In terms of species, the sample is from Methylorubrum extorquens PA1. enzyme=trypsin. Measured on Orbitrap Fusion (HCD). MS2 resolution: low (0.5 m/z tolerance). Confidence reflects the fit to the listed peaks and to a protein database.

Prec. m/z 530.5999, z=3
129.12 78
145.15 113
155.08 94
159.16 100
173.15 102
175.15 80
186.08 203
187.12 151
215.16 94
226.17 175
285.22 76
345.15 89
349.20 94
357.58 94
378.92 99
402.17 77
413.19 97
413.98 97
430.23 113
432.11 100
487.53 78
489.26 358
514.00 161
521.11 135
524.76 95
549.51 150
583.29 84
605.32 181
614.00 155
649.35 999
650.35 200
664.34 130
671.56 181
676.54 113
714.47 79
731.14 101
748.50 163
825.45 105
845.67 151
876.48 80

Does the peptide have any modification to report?
Yes, as follows: carbamidomethylation on C10.

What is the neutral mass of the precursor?
A neutral mass of 1588.778 Da follows from (m/z − 1.00728) × 3.

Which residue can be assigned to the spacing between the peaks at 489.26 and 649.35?
The difference is 160.09, which corresponds to cysteine (C) with carbamidomethylation, residue mass 160.03.

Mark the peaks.
mz,ion
175.15,y1 +R
345.15,y3 +GL
489.26,y5 +GS
649.35,y6 +C(cam)
748.50,y7 +V
876.48,y8 +Q
173.15,b2 +AT
430.23,b4 +AW
714.47,b7 +GLN
357.58,b7^2
155.08,b2-H2O
226.17,b3-H2O
825.45,b8-NH3
145.15,a2
402.17,a4
524.76,parent-H2O^3
159.16,imm. W
650.35,y6 M+1

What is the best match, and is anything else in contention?
ATAWGLNQVC(cam)GSGLR
Conf.: 99%